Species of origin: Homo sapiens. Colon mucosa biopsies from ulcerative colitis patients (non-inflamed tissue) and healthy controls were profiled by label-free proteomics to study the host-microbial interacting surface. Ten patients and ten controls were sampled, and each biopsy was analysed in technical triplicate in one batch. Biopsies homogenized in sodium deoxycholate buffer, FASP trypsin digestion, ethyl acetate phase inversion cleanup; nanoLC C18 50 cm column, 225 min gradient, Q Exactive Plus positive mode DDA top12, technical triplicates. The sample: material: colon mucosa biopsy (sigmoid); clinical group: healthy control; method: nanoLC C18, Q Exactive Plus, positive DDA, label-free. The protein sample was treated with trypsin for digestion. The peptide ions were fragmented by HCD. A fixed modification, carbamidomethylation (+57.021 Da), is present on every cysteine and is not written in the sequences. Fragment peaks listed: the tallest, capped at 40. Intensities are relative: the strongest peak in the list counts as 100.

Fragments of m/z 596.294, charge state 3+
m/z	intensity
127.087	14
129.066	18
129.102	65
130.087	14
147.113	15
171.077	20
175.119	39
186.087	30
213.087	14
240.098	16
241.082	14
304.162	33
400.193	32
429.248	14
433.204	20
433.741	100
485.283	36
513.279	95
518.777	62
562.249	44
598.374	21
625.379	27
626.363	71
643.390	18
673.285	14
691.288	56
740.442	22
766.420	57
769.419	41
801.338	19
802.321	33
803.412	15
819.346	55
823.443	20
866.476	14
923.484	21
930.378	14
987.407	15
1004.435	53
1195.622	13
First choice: RENLLR[Deamidated]GQQEEEER
Estimated confidence: 0.98
PTMs: citrullination on R6
Chemical formula: C71H119N25O29
Explained intensity: 57%
Bonds covered: 10 of 13
Stretches of unproven order: R1-N3, G7-Q8
Peaks accounted for: b4+ (513.28) | b5+ (626.36) | b6-NH3+ (766.42) | y5+ (691.29) | y6+ (819.35) | y8+ (1004.44) | y4+ (562.25) | y1+ (175.12) | a4+ (485.28) | y2+ (304.16) | y6-NH3+ (802.32) | b3+ (400.19) | int. GQ (186.09) | y3+ (433.20) | b7-NH3+ (823.44) | y6-H2O+ (801.34) | y8-NH3+ (987.41) | y7-NH3+ (930.38) | y5-H2O+ (673.29)